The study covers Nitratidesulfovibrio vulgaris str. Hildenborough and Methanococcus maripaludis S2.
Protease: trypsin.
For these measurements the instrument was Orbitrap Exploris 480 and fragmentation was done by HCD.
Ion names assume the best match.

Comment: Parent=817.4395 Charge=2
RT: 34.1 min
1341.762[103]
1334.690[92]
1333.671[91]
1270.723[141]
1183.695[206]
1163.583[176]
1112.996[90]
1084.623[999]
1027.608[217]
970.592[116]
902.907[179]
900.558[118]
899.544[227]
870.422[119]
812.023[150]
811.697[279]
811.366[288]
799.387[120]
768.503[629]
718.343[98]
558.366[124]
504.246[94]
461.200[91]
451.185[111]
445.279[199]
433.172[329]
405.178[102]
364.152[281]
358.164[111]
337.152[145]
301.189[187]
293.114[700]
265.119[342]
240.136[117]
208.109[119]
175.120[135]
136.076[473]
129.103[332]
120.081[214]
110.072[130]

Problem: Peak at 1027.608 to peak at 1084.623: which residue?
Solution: Between the peaks lies a gap of 57.015, matching glycine (G), for which the residue mass is 57.021.

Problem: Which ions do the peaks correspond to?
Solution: 445.279 is y4, 558.366 is y5 +I, 768.503 is y7 +PI, 899.544 is y8 +M, 1027.608 is y10 +GA, 1084.623 is y11 +G, 1183.695 is y12 +V, 1270.723 is y13 +S, 1341.762 is y14 +A, 293.114 is b2 +YE, 364.152 is b3 +A, 451.185 is b4 +S, 129.103 is y1-H2O, 433.172 is b4-H2O, 265.119 is a2, 136.076 is imm. Y

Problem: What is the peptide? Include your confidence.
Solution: YEASVGGAMPIINLAK (confidence 99%)

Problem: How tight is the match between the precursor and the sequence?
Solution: Referenced to the computed m/z of 817.4345, the error is +6.1 ppm.

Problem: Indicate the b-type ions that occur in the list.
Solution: b2, b3 and b4.

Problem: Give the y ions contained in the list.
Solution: y4, y5, y7, y8, y10, y11, y12, y13 and y14.